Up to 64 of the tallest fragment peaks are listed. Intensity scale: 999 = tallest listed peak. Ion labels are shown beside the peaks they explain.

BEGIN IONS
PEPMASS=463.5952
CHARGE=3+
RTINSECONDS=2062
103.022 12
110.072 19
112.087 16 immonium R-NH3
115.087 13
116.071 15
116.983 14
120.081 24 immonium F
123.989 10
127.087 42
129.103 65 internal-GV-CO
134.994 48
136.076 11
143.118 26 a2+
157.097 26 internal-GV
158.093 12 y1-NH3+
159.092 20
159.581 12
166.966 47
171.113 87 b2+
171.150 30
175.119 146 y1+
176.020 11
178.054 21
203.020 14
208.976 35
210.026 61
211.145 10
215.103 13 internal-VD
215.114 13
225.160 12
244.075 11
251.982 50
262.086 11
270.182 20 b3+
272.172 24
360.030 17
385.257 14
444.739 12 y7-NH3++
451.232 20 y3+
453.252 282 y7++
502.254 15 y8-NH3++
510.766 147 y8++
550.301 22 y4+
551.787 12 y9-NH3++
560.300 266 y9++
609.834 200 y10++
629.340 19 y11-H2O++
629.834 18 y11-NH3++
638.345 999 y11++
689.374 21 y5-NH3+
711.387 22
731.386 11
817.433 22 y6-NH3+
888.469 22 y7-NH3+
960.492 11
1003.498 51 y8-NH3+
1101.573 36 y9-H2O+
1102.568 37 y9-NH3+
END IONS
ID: IGVVDAQRVFER, probability 0.99
Modifications: none
Molecular formula: C61H101N19O18
Precursor error: +4.7 ppm
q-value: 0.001
From protein: Putative Outer membrane chaperone Skp (NITINOP_3136, A0A0S4KUM4)
Taxon: Candidatus Nitrospira
Order not shown by the fragments: A6-R8, F10-E11

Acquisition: Sample origin: Candidatus Nitrospira inopinata. Digested with trypsin. Fragment spectra were generated by HCD and measured on Q Exactive HF.